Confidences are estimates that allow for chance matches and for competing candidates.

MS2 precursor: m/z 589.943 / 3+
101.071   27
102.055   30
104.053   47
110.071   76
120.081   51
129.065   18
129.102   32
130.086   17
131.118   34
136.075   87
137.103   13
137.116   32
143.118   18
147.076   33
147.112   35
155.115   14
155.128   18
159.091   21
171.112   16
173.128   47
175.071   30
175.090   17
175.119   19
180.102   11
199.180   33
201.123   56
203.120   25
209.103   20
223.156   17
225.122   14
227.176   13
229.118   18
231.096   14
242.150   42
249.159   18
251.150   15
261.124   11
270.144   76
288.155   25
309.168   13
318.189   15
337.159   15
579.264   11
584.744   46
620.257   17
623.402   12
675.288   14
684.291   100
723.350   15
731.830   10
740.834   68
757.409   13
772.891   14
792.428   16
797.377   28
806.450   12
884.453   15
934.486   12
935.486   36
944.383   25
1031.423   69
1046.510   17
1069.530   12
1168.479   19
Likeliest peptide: SSLLGAAHSSDYSMWR (prob. 99%)
Mods: none; Elemental formula: C76H114N22O25S; Calculated mass: 1766.8046 Da; Bonds covered: 9 of 15; Protein's organism: Homo sapiens
Fragment assignments: [(101.071, "int GA-CO"), (104.053, "M immonium"), (110.071, "H immonium"), (129.065, "int GA"), (136.075, "Y immonium"), (143.118, "int LG-CO"), (147.076, "a2"), (159.091, "W immonium"), (171.112, "int LG"), (173.128, "int SL-CO"), (175.071, "b2"), (175.119, "y1"), (199.180, "int LL-CO"), (201.123, "int SL"), (209.103, "int AH"), (227.176, "int LL"), (242.150, "int LGA"), (270.144, "b3-H2O"), (288.155, "b3"), (337.159, "int GAAH"), (579.264, "y4"), (584.744, "y9 2+"), (620.257, "y10 2+"), (675.288, "y12-H2O 2+"), (684.291, "y12 2+"), (731.830, "y13-H2O 2+"), (740.834, "y13 2+"), (797.377, "y14 2+"), (944.383, "y7"), (1031.423, "y8"), (1168.479, "y9")]

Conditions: Sample: Homo sapiens. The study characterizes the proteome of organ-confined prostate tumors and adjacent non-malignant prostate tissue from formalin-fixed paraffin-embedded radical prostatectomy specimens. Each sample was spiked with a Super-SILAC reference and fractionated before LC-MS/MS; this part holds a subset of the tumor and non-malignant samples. Recorded for this sample: material: prostate tissue (FFPE radical prostatectomy); extract: whole cell protein extract, SAX fractionated; method: Super-SILAC spike-in reference, Q Exactive. How were the ions fragmented? By HCD.